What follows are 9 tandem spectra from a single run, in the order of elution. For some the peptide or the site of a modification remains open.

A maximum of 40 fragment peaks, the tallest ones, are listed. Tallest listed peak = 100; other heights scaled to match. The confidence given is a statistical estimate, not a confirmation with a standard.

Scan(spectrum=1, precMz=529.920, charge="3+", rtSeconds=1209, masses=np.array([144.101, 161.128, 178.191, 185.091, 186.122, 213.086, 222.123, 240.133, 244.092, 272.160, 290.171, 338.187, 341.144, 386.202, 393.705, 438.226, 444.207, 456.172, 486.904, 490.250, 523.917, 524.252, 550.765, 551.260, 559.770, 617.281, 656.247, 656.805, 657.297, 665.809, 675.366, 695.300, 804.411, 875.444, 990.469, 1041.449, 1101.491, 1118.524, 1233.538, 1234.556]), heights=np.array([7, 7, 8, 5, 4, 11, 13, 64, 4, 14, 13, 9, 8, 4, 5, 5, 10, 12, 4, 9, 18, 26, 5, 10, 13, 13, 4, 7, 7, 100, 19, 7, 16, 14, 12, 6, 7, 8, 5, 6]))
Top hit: EKPDQDAEGKAEE[Methyl]K, 0.65 / EKPDQDAEGKAEEK[Methyl], 0.25
Localization is not certain.
Peaks accounted for (first sequence):
int. PD-CO 185.091
int. GK 186.122
int. PD 213.086
b2-H2O 240.133
int. DQ 244.092
y2-H2O 272.160
y2 290.171
y6++ 338.187
int. PDQ 341.144
int. AEGK 386.202
y7-H2O++ 393.705
y8++ 438.226
y12+++ 444.207
int. PDQD 456.172
y13+++ 486.904
y4 490.250
precursor-H2O+++ 523.917
precursor-H2O+++ 13C 524.252
y10-H2O++ 550.765
y10-NH3++ 551.260
y10++ 559.770
y11++ 617.281
int. PDQDAE 656.247
y12-H2O++ 656.805
y12-NH3++ 657.297
y12++ 665.809
y6 675.366
b6-H2O 695.300
y7 804.411
y8 875.444
y9 990.469
y10 1118.524

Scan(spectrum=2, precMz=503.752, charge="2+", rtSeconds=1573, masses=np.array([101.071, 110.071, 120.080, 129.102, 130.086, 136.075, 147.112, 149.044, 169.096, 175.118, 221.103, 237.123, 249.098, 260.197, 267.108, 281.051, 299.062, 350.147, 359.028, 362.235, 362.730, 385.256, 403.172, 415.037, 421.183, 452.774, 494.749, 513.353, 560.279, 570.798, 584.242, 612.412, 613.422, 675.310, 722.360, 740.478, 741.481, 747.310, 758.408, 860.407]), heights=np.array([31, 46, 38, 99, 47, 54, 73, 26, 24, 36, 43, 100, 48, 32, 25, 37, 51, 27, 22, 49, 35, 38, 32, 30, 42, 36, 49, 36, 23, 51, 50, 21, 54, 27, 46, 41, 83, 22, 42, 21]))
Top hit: [Glu->pyro-Glu]-EHTAYYIK, 0.40 / none of these, 0.60
Peaks accounted for:
immonium H 110.071
y1-H2O 129.102
y1-NH3 130.086
immonium Y 136.075
y1 147.112
a2 221.103
b2 249.098
y2 260.197
b3 350.147
b4-H2O 403.172
b4 421.183
precursor-H2O++ 494.749
b5 584.242
b6 747.310
y6 758.408

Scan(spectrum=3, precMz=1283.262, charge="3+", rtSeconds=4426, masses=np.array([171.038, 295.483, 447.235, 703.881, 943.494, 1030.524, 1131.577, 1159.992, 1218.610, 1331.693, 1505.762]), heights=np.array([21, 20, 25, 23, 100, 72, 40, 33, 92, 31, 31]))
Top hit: AWGNLSNYNSSAQTSGASNTTQTSSLSTSPVSNVSNAR at M+1, 0.60 / none of these, 0.40
Peaks accounted for:
y4 447.235
y9 943.494
y10 1030.524
y11 1131.577
y12 1218.610
y13 1331.693
y15 1505.762

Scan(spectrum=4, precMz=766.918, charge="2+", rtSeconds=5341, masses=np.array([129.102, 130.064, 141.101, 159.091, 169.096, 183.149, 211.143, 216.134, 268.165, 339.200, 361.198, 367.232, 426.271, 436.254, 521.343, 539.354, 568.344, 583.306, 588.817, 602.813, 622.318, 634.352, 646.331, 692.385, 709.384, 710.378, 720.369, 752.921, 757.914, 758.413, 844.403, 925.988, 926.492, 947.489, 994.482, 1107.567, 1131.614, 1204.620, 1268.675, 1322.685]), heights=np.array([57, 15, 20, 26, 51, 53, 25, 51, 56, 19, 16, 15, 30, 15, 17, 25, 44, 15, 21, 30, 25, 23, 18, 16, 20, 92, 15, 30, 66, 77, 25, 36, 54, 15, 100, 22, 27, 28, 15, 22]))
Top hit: not identified

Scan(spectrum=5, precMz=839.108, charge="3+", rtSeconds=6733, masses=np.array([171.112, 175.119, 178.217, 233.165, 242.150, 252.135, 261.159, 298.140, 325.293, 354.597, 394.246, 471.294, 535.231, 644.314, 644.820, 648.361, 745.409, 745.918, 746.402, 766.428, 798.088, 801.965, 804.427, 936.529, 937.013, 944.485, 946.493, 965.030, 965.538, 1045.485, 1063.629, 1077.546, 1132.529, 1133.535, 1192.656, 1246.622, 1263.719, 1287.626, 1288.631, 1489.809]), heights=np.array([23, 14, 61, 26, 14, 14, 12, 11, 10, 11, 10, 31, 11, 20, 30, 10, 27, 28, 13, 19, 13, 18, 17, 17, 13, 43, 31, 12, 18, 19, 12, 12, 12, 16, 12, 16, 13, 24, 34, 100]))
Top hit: AVASEEGPATLPEAEALLAQHAALR, 0.90
Mods: none | Molecular formula: C109H179N31O37 | Share of listed intensity explained: 33% | Cleavage: one end was not made by the enzyme | Stretches of unproven order: A1-V2, S4-E6, P8-L11, P12-E13, A14-E15, A16-L18, A19-L24
Peaks accounted for:
b2 171.112
y1 175.119
b3 242.150
int. PEA 298.140
y14++ 745.409
y7 766.428
y18++ 936.529
y19++ 965.030
y19++ 13C 965.538
y10 1063.629
y12 1263.719
y14 1489.809

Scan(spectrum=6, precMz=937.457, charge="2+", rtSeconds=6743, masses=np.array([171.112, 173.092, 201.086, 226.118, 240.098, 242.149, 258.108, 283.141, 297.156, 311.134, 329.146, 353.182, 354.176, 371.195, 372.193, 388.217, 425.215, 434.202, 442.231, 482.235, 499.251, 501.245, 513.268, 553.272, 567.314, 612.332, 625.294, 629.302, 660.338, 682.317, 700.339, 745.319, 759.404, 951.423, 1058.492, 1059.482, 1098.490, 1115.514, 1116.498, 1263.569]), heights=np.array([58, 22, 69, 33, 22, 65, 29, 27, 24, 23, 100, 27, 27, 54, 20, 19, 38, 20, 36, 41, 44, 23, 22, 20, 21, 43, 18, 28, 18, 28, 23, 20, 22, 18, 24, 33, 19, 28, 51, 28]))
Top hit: AVAEQLFGPQAQAENT[Dehydrated]AF, 0.35 / none of these, 0.65
Peaks accounted for:
b2 171.112
b3 242.149
int. GPQ 283.141
int. PQA 297.156
int. AEQ-H2O 311.134
int. AEQ 329.146
b4-H2O 353.182
int. GPQA 354.176
b4 371.195
int. PQAQ 425.215
y4 434.202
int. AEQL 442.231
b5 499.251
b6 612.332
int. PQAQAE 625.294
y7-NH3 745.319
b7 759.404
y10 1058.492
y11-NH3 1098.490
y11 1115.514

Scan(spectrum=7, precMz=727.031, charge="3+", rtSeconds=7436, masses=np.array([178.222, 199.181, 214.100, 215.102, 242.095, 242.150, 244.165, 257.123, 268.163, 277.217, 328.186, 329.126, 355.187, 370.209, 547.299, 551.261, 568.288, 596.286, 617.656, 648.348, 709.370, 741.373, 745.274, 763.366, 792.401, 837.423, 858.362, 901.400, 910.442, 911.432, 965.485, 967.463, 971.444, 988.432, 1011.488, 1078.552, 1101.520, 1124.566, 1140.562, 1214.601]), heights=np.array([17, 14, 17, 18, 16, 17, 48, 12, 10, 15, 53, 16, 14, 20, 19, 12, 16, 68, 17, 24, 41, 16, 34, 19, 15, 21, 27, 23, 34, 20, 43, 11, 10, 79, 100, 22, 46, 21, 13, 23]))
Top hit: QMS[Dehydrated]PGIIQQLLSC[Carbamidomethyl]SC[Carbamidomethyl]HLPK, 0.80 / none of these, 0.20
Peaks accounted for:
b2-H2O 242.095
int. IQ 242.150
y2 244.165
int. QQ 257.123
int. PGI 268.163
b3 329.126
int. IQQ 370.209
y9++ 551.261
a6 568.288
b6 596.286
y16+++ 617.656
b7 709.370
y6 741.373
y13++ 792.401
b8 837.423
y7 901.400
b9 965.485
y8 988.432
y9 1101.520
y10 1214.601

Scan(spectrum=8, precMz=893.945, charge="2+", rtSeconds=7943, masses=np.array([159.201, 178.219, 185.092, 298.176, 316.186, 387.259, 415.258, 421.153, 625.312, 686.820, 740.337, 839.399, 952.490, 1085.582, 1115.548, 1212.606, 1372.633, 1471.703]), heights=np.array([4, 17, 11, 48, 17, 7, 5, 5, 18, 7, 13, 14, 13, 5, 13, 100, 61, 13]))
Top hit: TTLVC[Carbamidomethyl]PYLVDTGMFR[Methyl], 0.80 / none of these, 0.20
Peaks accounted for:
b2-H2O 185.092
b3-H2O 298.176
b3 316.186
a4 387.259
b4 415.258
int. C[Carbamidomethyl]PY 421.153
y5 625.312
y11++ 686.820
y6 740.337
y7 839.399
y8 952.490
y9 1115.548
y10 1212.606
y11 1372.633
y12 1471.703

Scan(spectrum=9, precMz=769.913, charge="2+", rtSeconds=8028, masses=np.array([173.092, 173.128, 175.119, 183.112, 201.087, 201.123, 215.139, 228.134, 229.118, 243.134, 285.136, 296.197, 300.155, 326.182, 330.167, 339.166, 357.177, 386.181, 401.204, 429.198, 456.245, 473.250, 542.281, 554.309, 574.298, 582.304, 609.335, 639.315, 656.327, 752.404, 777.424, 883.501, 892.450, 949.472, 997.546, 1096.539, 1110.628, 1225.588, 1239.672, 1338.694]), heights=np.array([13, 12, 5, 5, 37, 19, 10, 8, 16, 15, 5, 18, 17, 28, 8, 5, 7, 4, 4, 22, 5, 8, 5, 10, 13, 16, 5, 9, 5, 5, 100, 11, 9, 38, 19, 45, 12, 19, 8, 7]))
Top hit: AEVEINIPVTFHGL, 0.99
Mods: none | Molecular formula: C71H111N17O21 | Share of listed intensity explained: 40% | Cleavage: one end was not made by the enzyme | Stretches of unproven order: A1-E2, I7-V9, H12-L14
Peaks accounted for:
a2 173.092
b2 201.087
b3 300.155
y3 326.182
int. EIN-H2O 339.166
int. EIN 357.177
int. TFH 386.181
a4 401.204
b4 429.198
int. VEIN 456.245
y4 473.250
b5 542.281
y5 574.298
int. PVTFH 582.304
b6 656.327
y7-H2O 752.404
y8 883.501
y9 997.546
y10 1110.628
y11 1239.672

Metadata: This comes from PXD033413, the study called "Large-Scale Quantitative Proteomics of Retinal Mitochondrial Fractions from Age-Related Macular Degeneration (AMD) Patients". The analysed material came from Homo sapiens. Experimental condition: material: retinal pigment epithelium, organelle-enriched fraction; clinical group: early AMD (Minnesota Grading System stage 2). Protease used: trypsin. Spectrometer: Orbitrap Fusion Lumos.